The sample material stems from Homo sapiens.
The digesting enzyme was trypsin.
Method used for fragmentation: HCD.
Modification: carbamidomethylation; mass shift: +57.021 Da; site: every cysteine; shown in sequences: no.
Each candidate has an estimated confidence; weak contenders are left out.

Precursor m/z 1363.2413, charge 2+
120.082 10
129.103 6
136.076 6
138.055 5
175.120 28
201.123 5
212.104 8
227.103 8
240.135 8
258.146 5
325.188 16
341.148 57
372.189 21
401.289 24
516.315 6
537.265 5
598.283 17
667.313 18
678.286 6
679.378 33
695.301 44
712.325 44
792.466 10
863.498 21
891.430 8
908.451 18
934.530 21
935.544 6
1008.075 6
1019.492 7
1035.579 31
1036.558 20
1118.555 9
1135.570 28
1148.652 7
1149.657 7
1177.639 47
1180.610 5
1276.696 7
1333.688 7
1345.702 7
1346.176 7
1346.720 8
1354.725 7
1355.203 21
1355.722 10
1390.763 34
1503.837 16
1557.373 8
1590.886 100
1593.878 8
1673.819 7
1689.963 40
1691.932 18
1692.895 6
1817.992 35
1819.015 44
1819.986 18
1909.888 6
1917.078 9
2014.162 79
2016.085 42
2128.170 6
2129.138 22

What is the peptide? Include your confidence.
GSLNPENPVQVSINQLTAAIYDLLR
Est. probability: 99%

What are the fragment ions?
immonium Y = 136.076, y1 = 175.120, int(SL) = 201.123, int(NP) = 212.104, int(PE) = 227.103, b3-H2O = 240.135, b3 = 258.146, int(LNP) = 325.188, int(NPE) = 341.148, b4 = 372.189, y3 = 401.289, y4 = 516.315, int(PENPV) = 537.265, b6 = 598.283, y5 = 679.378, b7-NH3 = 695.301, b7 = 712.325, y6 = 792.466, y7 = 863.498, b9-NH3 = 891.430, b9 = 908.451, y8 = 934.530, b10-NH3 = 1019.492, y9 = 1035.579, b11-NH3 = 1118.555, b11 = 1135.570, y10 = 1148.652, y10 M+1 = 1149.657, y21²⁺ = 1177.639, prec-NH3²⁺ = 1354.725, y12 = 1390.763, y13 = 1503.837, y14 = 1590.886, b16-NH3 = 1673.819, y15 = 1689.963, y16 = 1817.992, y17 = 1917.078, y18 = 2014.162, y19 = 2128.170

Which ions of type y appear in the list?
y1, y3, y4, y5, y6, y7, y8, y9, y10, y12, y13, y14, y15, y16, y17, y18, y19 and y21.